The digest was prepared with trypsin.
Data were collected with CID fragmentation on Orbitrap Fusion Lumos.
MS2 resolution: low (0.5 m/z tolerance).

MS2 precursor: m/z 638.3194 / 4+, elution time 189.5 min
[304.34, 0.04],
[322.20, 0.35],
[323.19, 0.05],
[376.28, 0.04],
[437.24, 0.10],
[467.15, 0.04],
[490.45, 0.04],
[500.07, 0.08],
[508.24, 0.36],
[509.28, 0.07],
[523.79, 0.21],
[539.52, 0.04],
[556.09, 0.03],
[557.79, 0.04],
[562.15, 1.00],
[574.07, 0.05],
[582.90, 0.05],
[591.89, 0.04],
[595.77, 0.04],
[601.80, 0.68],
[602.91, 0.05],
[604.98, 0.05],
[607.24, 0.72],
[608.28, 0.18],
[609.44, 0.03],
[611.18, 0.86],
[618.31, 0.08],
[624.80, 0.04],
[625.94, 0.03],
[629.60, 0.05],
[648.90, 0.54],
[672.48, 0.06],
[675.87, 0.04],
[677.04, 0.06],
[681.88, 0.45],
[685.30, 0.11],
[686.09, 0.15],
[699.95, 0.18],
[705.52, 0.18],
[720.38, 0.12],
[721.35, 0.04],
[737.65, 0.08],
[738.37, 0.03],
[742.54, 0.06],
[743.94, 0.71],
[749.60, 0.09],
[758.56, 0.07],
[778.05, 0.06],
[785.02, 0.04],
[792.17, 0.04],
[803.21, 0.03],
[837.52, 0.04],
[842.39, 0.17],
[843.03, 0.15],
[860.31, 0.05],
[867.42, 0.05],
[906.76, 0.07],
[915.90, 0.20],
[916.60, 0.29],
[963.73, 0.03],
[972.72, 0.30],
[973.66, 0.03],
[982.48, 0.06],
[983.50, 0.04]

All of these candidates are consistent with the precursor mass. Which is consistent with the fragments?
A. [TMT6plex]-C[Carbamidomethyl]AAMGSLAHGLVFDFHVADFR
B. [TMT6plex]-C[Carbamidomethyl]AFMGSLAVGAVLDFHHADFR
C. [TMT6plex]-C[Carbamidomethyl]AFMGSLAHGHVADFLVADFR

Candidate C.

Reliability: 0.99
Marked peaks:
- y2, 322.20
- y3, 437.24
- y4, 508.24
- y5, 607.24
- y6, 720.38
- y7, 867.42
- y8, 982.48
- y13(2+), 742.54
- y14(2+), 778.05
- b11(2+), 699.95
- b12(2+), 749.60
- b13(2+), 785.02
- b13(3+), 523.79
- b14(2+), 842.39
- b14(3+), 562.15
- b15(2+), 915.90
- b15(3+), 611.18
- b16(2+), 972.72
- b16(3+), 648.90
- b17(3+), 681.88
- b18(3+), 705.52
- b19(3+), 743.94
- y4 iso1, 509.28
- y8 iso1, 983.50